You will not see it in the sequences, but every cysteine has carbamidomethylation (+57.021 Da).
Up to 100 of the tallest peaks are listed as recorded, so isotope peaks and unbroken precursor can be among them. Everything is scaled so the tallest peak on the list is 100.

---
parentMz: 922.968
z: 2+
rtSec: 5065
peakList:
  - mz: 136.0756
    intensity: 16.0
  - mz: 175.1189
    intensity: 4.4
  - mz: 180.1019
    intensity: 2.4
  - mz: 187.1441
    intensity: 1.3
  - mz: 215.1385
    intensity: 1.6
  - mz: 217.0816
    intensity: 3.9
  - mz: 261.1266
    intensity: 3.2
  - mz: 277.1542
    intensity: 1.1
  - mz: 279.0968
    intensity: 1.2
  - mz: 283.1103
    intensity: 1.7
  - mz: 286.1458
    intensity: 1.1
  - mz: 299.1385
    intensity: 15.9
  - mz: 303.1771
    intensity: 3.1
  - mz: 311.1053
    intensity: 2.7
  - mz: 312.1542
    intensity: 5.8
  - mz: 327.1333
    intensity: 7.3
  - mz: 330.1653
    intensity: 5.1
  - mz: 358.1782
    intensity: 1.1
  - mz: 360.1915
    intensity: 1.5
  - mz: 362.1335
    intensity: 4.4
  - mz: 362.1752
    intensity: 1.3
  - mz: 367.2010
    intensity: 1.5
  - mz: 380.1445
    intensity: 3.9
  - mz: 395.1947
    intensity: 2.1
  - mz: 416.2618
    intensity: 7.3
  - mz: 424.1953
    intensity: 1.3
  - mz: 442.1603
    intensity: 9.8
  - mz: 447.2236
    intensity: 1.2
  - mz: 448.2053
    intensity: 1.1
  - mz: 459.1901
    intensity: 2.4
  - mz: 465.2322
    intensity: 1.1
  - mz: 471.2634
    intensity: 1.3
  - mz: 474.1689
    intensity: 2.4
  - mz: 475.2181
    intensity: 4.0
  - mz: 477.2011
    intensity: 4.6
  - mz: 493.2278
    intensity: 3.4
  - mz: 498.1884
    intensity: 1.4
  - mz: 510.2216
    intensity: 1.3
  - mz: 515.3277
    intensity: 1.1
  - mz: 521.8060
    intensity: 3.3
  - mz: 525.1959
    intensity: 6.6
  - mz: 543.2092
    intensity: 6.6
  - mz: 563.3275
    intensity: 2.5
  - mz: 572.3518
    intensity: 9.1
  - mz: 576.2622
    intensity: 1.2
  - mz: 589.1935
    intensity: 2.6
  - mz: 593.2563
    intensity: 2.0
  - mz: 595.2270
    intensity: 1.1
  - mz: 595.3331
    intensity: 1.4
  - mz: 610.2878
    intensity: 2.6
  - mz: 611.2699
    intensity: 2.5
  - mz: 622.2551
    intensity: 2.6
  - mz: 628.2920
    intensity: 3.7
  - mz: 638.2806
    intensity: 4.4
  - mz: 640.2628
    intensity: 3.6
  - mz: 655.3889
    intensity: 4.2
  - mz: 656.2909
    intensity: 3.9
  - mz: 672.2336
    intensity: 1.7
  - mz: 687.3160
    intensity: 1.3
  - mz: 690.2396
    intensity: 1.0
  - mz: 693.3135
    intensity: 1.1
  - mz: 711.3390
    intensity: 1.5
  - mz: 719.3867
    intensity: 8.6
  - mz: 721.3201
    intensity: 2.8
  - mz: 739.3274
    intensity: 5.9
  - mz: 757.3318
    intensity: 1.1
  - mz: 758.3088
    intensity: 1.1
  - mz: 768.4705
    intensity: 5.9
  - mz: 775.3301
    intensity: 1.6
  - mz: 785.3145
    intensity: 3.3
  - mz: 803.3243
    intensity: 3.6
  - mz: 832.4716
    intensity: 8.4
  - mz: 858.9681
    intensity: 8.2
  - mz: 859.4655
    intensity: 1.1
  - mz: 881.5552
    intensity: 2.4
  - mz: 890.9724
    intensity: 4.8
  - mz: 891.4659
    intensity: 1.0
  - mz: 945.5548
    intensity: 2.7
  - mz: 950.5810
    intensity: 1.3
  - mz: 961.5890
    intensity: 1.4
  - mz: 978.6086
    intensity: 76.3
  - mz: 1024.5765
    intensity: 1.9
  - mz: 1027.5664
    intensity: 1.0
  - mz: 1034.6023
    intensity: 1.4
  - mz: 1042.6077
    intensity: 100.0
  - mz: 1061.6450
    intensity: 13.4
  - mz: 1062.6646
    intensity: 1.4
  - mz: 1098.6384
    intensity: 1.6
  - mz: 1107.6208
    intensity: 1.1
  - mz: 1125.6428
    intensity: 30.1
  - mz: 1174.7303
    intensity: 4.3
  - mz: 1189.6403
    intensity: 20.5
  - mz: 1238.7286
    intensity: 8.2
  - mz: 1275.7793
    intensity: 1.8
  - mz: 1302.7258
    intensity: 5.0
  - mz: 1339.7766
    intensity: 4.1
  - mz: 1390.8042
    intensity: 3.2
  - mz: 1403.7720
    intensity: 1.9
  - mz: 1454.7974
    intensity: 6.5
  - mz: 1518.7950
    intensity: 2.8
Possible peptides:
- YYDTLM[Oxidation]PLLM[Oxidation]GVLQR, probability 99%
Elemental formula: C83H133N19O24S2
Intensity explained: 80%
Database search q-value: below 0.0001
From protein: Importin N-terminal domain-containing protein (SMACR_03526, A0A8S9A677)
Position in protein: 534-548
Taxon: Sordaria macrospora
Precursor neutral mass: 1843.921 Da
Fragment matches: 136.0756 -> imm(Y); 175.1189 -> y(1); 187.1441 -> int(TL-CO); 215.1385 -> int(TL); 217.0816 -> int(DT); 261.1266 -> int(LM[Oxidation]); 279.0968 -> int(YD); 299.1385 -> a(2); 303.1771 -> y(2); 312.1542 -> int(DTL-H2O); 327.1333 -> b(2); 330.1653 -> int(DTL); 358.1782 -> int(LM[Oxidation]P); 362.1335 -> int(YDT-H2O); 362.1752 -> int(TLM[Oxidation]); 380.1445 -> int(YDT); 416.2618 -> y(3); 442.1603 -> b(3); 471.2634 -> int(LM[Oxidation]PL); 477.2011 -> int(DTLM[Oxidation]); 493.2278 -> int(YDTL); 515.3277 -> y(4); 521.8060 -> y(9)++; 525.1959 -> b(4)-H2O; 543.2092 -> b(4); 572.3518 -> y(5); 638.2806 -> b(5)-H2O; 655.3889 -> y(6)-CH4SO; 656.2909 -> b(5); 719.3867 -> y(6); 739.3274 -> b(6)-CH4SO; 768.4705 -> y(7)-CH4SO; 775.3301 -> a(6); 785.3145 -> b(6)-H2O; 803.3243 -> b(6); 832.4716 -> y(7); 881.5552 -> y(8)-CH4SO; 890.9724 -> prec-CH4SO++; 945.5548 -> y(8); 978.6086 -> y(9)-CH4SO; 1042.6077 -> y(9); 1125.6428 -> y(10)-CH4SO; 1189.6403 -> y(10); 1238.7286 -> y(11)-CH4SO; 1302.7258 -> y(11); 1339.7766 -> y(12)-CH4SO; 1403.7720 -> y(12); 1454.7974 -> y(13)-CH4SO; 1518.7950 -> y(13)

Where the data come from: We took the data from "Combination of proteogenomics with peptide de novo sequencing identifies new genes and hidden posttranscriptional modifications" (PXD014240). Origin (species): Sordaria macrospora. Sample details: strain: R19027 (wild type); genotype: wild type; genome: PRJNA391581; material: mycelium; time: 7 days; medium: BMM liquid medium; method: trypsin digestion, pH 8. Digestion: trypsin.